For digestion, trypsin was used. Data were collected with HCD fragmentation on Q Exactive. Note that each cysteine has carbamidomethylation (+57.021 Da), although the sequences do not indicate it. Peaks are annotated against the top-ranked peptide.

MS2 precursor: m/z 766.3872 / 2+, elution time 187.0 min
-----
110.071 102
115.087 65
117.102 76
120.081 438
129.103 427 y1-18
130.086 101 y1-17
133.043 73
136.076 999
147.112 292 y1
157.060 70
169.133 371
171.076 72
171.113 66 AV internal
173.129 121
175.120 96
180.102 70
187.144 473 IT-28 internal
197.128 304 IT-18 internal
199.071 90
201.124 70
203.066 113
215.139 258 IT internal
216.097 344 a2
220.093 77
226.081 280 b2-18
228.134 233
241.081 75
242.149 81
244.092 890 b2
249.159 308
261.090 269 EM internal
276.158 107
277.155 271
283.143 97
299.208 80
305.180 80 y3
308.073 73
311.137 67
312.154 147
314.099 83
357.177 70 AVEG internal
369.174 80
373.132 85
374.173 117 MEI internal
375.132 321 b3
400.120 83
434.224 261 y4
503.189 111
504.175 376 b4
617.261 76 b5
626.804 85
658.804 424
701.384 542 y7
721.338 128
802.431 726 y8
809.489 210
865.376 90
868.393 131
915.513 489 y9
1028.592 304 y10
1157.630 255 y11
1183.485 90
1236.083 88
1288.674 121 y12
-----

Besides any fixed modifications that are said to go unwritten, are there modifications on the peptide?
No.

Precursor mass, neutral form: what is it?
1530.760 Da, calculated as (m/z − 1.00728) × 2.

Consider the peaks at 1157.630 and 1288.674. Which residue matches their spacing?
The peaks are 131.044 apart, matching methionine (M) with residue mass 131.040.

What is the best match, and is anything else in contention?
NEMEIITPAVEGTK
Match probability: 0.99

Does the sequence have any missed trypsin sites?
No.

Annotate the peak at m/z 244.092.
What appears at m/z 244.092 is b2, namely the first 2 residues (NE), charge 1+.

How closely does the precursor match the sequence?
Calc. m/z 766.3873, error -0.1 ppm.

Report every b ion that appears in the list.
b2, b3, b4 and b5.